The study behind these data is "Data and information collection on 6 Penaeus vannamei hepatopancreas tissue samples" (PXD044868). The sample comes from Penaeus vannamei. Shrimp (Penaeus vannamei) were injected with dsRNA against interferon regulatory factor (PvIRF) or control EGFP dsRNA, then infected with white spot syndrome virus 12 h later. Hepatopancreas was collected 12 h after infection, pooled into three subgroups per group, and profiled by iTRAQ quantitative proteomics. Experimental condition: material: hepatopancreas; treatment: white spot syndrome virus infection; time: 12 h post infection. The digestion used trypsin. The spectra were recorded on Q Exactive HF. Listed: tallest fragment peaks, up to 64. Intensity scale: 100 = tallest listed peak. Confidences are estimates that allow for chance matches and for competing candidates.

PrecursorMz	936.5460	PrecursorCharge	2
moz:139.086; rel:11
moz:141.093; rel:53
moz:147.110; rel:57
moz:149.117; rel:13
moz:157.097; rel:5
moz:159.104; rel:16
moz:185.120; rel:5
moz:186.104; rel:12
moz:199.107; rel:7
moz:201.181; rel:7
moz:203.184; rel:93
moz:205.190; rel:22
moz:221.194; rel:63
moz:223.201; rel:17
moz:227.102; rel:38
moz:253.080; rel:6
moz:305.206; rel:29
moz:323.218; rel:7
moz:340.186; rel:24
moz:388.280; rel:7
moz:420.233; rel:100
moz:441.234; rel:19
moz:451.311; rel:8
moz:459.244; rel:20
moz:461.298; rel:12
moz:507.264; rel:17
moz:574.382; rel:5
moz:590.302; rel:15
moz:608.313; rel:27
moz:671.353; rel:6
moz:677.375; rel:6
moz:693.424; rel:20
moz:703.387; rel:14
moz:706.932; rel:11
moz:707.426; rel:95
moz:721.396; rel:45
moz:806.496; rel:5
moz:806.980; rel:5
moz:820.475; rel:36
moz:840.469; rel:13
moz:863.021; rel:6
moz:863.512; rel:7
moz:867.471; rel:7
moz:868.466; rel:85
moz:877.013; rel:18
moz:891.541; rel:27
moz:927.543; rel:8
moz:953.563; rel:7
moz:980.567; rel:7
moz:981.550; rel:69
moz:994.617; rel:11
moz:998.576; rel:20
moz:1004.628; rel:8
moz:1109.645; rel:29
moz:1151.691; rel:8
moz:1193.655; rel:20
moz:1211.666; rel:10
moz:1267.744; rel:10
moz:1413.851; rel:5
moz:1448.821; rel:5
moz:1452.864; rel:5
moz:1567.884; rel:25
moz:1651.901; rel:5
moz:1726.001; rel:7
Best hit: (+304.21)-DSTLFIK(+304.21)PELT
Assignment confidence: very high
Bond coverage: 9 of 10; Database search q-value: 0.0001; Observed mass: 1871.077 Da; Residues the ladder does not order: P8-E9
Ions assigned: {"b1": 420.233, "b7^2+": 707.426, "b5": 868.466, "b6": 981.550, "b4": 721.396, "int(PE)": 227.102, "b9^2+": 820.475, "b3": 608.313, "y5": 891.541, "int(PEL)": 340.186, "y4": 459.244, "y4-H2O": 441.234, "b10^2+": 877.013, "b2": 507.264, "b3-H2O": 590.302, "b4-H2O": 703.387, "a5": 840.469, "y7": 1151.691, "y6": 1004.628, "p-H2O^2+": 927.543, "int(PE-CO)": 199.107, "b7": 1413.851, "y10": 1452.864}